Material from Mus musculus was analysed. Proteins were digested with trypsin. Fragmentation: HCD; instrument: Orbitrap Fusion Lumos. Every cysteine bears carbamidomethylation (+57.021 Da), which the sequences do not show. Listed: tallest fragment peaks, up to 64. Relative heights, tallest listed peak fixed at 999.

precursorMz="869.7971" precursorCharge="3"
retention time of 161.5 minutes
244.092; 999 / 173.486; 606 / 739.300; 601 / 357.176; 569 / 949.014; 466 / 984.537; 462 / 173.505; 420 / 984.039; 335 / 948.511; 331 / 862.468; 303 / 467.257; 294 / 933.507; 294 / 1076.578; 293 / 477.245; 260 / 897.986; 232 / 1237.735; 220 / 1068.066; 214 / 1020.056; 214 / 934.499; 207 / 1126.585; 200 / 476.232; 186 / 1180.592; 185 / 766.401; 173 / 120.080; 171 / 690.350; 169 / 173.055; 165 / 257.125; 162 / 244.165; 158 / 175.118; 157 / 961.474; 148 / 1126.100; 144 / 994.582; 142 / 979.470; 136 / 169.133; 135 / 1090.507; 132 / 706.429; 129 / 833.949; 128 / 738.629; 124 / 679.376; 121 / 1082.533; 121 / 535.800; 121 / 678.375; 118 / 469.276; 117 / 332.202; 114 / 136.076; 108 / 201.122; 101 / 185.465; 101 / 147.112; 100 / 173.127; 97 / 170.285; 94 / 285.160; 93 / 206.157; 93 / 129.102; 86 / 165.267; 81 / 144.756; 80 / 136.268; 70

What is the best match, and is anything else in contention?
#1 N[Deamidated]GALVNAATAGAQETPLHLVALYSPK, 0.98

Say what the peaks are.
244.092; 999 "b3" / 173.486; 606 "unknown" / 739.300; 601 "unknown" / 357.176; 569 "b4" / 949.014; 466 "y18(2+) 13C" / 984.537; 462 "y19(2+) 13C" / 173.505; 420 "unknown" / 984.039; 335 "y19(2+)" / 948.511; 331 "y18(2+)" / 862.468; 303 "y16(2+)" / 467.257; 294 "unknown" / 933.507; 294 "unknown" / 1076.578; 293 "y21(2+)" / 477.245; 260 "unknown" / 897.986; 232 "y17(2+)" / 1237.735; 220 "y11" / 1068.066; 214 "y21-NH3(2+)" / 1020.056; 214 "unknown" / 934.499; 207 "unknown" / 1126.585; 200 "unknown" / 476.232; 186 "unknown" / 1180.592; 185 "unknown" / 766.401; 173 "unknown" / 120.080; 171 "unknown" / 690.350; 169 "unknown" / 173.055; 165 "b2" / 257.125; 162 "int. NAA" / 244.165; 158 "y2" / 175.118; 157 "unknown" / 961.474; 148 "unknown" / 1126.100; 144 "y22(2+)" / 994.582; 142 "unknown" / 979.470; 136 "unknown" / 169.133; 135 "unknown" / 1090.507; 132 "unknown" / 706.429; 129 "unknown" / 833.949; 128 "y15(2+)" / 738.629; 124 "unknown" / 679.376; 121 "unknown" / 1082.533; 121 "unknown" / 535.800; 121 "unknown" / 678.375; 118 "y6" / 469.276; 117 "unknown" / 332.202; 114 "unknown" / 136.076; 108 "Y immonium" / 201.122; 101 "unknown" / 185.465; 101 "unknown" / 147.112; 100 "y1" / 173.127; 97 "unknown" / 170.285; 94 "unknown" / 285.160; 93 "unknown" / 206.157; 93 "unknown" / 129.102; 86 "y1-H2O" / 165.267; 81 "unknown" / 144.756; 80 "unknown" / 136.268; 70 "unknown"

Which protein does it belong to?
Rabankyrin-5 (Ankfy1, Q810B6), residues 311 to 336.

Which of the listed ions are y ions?
y1, y2, y6, y11, y15, y16, y17, y18, y19, y21 and y22.